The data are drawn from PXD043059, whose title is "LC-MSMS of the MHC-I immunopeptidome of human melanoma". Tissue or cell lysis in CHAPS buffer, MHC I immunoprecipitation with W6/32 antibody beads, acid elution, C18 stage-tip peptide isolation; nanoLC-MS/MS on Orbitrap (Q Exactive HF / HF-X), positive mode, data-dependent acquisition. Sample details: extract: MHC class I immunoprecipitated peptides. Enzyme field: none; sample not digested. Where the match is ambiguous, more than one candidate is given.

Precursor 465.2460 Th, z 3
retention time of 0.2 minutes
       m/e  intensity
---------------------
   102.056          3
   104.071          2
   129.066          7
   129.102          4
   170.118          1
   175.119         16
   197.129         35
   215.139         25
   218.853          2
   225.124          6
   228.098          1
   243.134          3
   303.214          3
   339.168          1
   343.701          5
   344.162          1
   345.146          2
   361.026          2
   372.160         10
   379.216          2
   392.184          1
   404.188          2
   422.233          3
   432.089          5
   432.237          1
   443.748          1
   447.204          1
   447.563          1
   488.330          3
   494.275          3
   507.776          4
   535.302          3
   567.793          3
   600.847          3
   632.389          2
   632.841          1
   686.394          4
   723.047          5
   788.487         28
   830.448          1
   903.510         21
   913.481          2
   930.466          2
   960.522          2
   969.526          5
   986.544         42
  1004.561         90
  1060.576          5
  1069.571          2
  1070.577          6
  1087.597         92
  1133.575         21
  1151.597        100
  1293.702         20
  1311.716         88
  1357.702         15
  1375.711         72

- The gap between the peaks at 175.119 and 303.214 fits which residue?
  That is a gap of 128.095, so it matches lysine (K) (residue mass 128.095).

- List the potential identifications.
  * EIM(+15.99)TDRGSGKKR	99%

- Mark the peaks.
  102.056 = a1 | 175.119 = y1 | 215.139 = a2 | 225.124 = b2-18 | 243.134 = b2 | 303.214 = y2 | 372.160 = b3-18 | 422.233 = y11^3 | 443.748 = y8-17^2 | 488.330 = y4 | 494.275 = y9-17^2 | 567.793 = y10-17^2 | 600.847 = y11-64^2 | 632.389 = y6 | 632.841 = y11^2 | 788.487 = y7 | 903.510 = y8 | 986.544 = y9-18 | 1004.561 = y9 | 1087.597 = y10-64 | 1133.575 = y10-18 | 1151.597 = y10